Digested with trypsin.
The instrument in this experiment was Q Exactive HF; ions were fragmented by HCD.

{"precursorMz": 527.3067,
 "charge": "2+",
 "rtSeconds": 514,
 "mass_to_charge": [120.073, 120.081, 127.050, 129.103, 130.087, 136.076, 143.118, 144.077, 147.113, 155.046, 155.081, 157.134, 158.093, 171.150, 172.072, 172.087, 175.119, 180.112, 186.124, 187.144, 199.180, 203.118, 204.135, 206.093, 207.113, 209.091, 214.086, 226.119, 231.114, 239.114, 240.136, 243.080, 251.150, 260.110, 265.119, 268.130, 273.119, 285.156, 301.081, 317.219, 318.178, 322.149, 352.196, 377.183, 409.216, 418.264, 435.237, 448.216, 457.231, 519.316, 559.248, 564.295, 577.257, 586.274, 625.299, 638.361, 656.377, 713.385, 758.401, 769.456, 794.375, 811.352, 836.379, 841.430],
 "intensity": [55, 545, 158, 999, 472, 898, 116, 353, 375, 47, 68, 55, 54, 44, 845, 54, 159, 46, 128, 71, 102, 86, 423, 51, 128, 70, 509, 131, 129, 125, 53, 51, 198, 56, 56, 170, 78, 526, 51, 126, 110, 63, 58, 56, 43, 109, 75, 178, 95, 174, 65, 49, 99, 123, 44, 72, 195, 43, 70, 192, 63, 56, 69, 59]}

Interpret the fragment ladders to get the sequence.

Neutral precursor mass: 1052.599 Da, from m/z 527.3067 at charge 2+.

y series, C-terminal end first, starting from the mass of water plus a proton (19.018):
y1 147.113: +128.095 = K
y2 204.135: +57.022 = G
y3 317.219: +113.084 = L/I
y4 418.264: +101.045 = T
y5 519.316: +101.052 = T
y6 656.377: +137.061 = H
y7 769.456: +113.079 = L/I
Step from the final y ion to the whole peptide (MH+): 284.15 = maybe Q + R; order not shown

b ions, from the N-terminus, starting at a proton (1.007):
b2 172.072: +171.065 = maybe G + N; order not shown
b3 285.156: +113.084 = L/I

From these steps alone: [171.065 Da]LLHTTLGK. I and L are not distinguished.

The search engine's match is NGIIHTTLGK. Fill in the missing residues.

NG accounts for the 171.065 gap (calc. 171.064).
The peptide's calculated mass is 1052.598 Da.

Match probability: 99%
Interpreted peaks:
- y1-H2O, 129.103
- b2, 172.072
- b3, 285.156
- y1-NH3, 130.087
- y2, 204.135
- y1, 147.113
- a2, 144.077
- y6, 656.377
- y7, 769.456
- y5, 519.316
- b3-NH3, 268.130
- y2-H2O, 186.124
- y3, 317.219
- y4, 418.264
- y6-H2O, 638.361
- int(IHT), 352.196
- b2-NH3, 155.046